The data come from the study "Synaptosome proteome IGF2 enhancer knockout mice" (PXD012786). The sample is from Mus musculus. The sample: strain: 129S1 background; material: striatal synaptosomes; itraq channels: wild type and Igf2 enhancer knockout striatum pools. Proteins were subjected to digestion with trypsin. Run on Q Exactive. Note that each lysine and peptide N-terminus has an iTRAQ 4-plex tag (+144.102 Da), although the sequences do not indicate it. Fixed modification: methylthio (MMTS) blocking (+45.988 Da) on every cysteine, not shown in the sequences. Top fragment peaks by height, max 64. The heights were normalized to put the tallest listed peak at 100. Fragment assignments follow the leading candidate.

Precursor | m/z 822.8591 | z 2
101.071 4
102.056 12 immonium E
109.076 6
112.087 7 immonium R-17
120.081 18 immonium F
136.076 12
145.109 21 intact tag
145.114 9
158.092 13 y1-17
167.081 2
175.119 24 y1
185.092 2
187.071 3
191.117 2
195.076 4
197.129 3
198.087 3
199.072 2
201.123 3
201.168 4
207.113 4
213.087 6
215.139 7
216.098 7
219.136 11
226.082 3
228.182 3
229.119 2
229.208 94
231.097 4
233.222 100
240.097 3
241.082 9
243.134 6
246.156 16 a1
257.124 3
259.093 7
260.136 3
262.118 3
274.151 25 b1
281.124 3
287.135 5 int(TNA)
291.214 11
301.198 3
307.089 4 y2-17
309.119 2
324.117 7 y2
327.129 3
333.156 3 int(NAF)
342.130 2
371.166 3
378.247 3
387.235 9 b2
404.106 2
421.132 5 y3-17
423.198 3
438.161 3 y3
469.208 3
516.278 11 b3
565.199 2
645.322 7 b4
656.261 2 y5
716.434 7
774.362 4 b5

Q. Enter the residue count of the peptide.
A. 12 residues.

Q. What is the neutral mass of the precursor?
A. Neutral mass: 1643.704 Da; formula: (m/z − 1.00728) × 2.

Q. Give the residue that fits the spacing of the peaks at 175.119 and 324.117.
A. The gap amounts to 148.998; the matching residue is cysteine (C) with methylthio (MMTS) blocking at residue mass 148.997.

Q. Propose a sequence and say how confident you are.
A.
1) ELEEETNAFNCR (confidence 0.99)